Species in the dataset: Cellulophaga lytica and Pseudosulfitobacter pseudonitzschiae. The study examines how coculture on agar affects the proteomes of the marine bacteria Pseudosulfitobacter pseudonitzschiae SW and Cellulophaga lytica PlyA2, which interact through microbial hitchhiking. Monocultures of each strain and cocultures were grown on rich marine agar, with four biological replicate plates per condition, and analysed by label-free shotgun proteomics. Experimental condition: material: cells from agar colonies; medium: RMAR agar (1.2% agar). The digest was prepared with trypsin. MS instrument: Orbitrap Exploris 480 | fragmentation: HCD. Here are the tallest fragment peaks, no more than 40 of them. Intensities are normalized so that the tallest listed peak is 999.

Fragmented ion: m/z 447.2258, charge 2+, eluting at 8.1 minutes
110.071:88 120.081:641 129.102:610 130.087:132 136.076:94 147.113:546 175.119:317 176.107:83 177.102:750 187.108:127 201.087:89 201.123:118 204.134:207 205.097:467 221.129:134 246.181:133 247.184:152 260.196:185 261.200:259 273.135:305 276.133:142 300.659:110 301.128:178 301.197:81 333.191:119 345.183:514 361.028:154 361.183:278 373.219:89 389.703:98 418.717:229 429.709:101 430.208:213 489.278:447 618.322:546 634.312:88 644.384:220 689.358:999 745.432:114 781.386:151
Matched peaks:
m/z 120.081: imm F
m/z 175.119: y1
m/z 177.102: a2
m/z 201.087: AE internal
m/z 205.097: b2
m/z 276.133: b3
m/z 300.659: y5-H2O^2
m/z 345.183: y6^2
m/z 361.183: y3
m/z 418.717: y7^2
m/z 489.278: y4
m/z 618.322: y5
m/z 689.358: y6
Proposed peptide: GFAEKADR, 0.90
Calculated mass: 892.4403 Da
Error: -3.6 ppm
Intensity explained: 54%
Cleavages seen: 6 of 7
From protein: Phosphoserine aminotransferase (serC, F0RCS5)
Species: Cellulophaga lytica
Order not shown by the fragments: A6-D7